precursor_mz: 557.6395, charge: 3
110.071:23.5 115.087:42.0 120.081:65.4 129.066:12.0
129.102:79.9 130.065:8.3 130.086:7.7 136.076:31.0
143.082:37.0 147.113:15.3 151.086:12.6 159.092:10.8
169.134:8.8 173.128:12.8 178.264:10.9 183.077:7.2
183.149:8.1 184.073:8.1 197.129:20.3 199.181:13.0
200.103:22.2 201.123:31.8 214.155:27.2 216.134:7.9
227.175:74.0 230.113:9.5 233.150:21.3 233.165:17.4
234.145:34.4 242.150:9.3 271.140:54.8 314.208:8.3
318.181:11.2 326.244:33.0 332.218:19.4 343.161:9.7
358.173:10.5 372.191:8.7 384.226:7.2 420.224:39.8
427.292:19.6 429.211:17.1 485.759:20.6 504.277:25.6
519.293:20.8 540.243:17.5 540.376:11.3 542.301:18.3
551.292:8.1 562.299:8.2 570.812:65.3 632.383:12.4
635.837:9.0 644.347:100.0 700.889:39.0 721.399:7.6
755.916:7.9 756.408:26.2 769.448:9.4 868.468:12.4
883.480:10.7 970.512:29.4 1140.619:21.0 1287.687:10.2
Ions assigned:
* 147.113 = y1+
* 234.145 = y2+
* 420.224 = y3+
* 519.293 = y4+
* 632.383 = y5+
* 883.480 = y7+
* 970.512 = y8+
* 485.759 = y8++
* 542.301 = y9++
* 1140.619 = y10+
* 570.812 = y10++
* 1287.687 = y11+
* 644.347 = y11++
* 700.889 = y12++
* 143.082 = b2+
* 271.140 = b3+
* 384.226 = b4+
* 129.102 = y1-H2O+
* 130.086 = y1-NH3+
* 216.134 = y2-H2O+
* 562.299 = y10-NH3++
* 635.837 = y11-NH3++
* 755.916 = y13-H2O++
* 756.408 = y13-NH3++
* 115.087 = a2+
* 173.128 = int. LS-CO
* 200.103 = int. AQ
* 201.123 = int. LS
* 214.155 = int. QI-CO
* 242.150 = int. QI
* 318.181 = int. IFG
* 372.191 = int. GLSN
* 110.071 = H immonium
* 120.081 = F immonium
* 159.092 = W immonium
Ranked matches:
- AAQIFGLSNHLVWSK: 0.99
Mods: none
Formula: C78H119N21O20
Monoisotopic mass: 1669.8940 Da
Precursor error: +1.6 ppm
Share of listed intensity explained: 67%
Protein match: Bifunctional phosphoribosylaminoimidazole carboxylase/phosphoribosylaminoimidazole succinocarboxamide synthetase (PAICS, P22234)
Residues: 387-401
Protein's organism: Homo sapiens
Neutral mass: 1669.897 Da

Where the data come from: The material is from Homo sapiens. Sample conditions: material: brain tumor tissue; clinical group: medulloblastoma; extract: HLA class II immunoprecipitation (Tü39 and L243). Sample preparation did not include digestion with a protease. MS instrument: Orbitrap Fusion Lumos | fragmentation: HCD.